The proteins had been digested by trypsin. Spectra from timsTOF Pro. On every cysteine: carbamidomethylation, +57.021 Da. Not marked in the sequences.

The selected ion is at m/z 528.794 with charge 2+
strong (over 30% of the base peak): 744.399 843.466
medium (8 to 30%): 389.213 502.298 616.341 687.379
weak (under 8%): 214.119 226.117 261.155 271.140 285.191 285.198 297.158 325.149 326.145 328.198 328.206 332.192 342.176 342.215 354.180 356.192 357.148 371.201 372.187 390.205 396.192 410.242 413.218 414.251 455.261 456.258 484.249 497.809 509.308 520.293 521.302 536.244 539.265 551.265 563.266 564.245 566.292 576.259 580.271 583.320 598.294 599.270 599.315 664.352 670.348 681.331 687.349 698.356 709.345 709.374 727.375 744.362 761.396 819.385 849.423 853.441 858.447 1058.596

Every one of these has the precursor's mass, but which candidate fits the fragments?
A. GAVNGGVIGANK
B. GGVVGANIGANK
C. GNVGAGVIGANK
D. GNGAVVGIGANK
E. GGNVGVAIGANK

Selected: B, GGVVGANIGANK. b and y ion matches: 5 for A, 9 for B, 5 for C, 4 for D and 5 for E.

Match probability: 99%
Labelled peaks:
ion	m/z
b3	214.119
y2	261.155
y3	332.192
int. VGAN	342.176
int. GANI	356.192
y4-H2O	371.201
y4-NH3	372.187
y4	389.213
y5	502.298
y6-NH3	599.315
y6	616.341
y7-NH3	670.348
y7	687.379
y8-NH3	727.375
y8	744.399
y9	843.466